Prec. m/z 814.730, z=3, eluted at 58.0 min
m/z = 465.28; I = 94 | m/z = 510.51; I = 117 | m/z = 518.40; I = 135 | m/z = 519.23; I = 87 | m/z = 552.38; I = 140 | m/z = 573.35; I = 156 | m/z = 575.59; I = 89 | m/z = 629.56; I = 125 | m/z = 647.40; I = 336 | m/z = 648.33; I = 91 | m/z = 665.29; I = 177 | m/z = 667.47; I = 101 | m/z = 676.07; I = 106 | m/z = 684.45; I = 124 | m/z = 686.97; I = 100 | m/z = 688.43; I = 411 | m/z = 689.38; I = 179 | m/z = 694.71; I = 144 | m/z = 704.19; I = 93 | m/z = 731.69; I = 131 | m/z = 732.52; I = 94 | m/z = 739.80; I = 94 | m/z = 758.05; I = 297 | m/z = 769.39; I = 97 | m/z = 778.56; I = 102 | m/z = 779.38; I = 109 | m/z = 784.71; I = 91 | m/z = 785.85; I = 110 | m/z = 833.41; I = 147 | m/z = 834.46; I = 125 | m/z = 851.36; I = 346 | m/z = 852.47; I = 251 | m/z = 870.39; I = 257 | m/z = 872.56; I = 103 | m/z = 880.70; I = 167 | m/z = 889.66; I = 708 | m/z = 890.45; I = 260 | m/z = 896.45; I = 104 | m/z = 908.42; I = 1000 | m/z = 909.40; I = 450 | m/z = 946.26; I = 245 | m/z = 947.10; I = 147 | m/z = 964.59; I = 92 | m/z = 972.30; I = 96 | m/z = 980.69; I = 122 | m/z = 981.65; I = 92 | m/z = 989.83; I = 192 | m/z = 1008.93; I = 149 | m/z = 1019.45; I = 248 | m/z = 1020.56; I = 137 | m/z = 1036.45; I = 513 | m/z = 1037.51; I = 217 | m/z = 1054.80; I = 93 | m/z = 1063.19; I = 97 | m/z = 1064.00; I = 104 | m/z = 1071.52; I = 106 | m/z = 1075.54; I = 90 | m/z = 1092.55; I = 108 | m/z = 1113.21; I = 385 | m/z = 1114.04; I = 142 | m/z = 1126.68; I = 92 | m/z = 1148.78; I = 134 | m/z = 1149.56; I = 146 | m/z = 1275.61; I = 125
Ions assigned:
573.35  y_5
688.43  y_6 +D
908.42  y_8 +GY
1036.45  y_9 +Q
1149.56  y_10 +L
676.07  y_12²⁺ +NS
739.80  y_13²⁺ +Q
889.66  y_16²⁺ +GEL
946.26  y_17²⁺ +I
465.28  b_4
665.29  b_6 +SI
1092.55  b_10
647.40  b_12²⁺ +NS
1113.21  b_20²⁺
1148.78  b_21²⁺ +A
1019.45  y_9-NH3
1275.61  b_12-H2O
833.41  y_7-H2O or b_8-H2O
851.36  y_7 or b_8
689.38  y_6+i
909.40  y_8+i
1020.56  y_9-NH3+i
1037.51  y_9+i
First choice: TAYESIGELQNSLQGYDQQVAK
Conf.: 0.99
Monoisotopic mass: 2441.1710 Da; Matched intensity: 55%; Bonds covered: 12 of 21; Protein: RNA-binding protein (TCDM_00519, V5BWY8); Observed mass: 2441.168 Da; Order not shown by the fragments: T1-E4, G7-L9, N11-S12, G15-Y16, Q18-V20

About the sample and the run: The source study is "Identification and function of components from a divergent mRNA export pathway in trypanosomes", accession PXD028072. The material is from Trypanosoma cruzi Dm28c. Sample details: strain: Dm28c; treatment: pull-down bait TcSub2. Cleaved with trypsin. For these measurements the instrument was LTQ Orbitrap XL ETD. The fragment scans are low resolution (about ±0.5 m/z).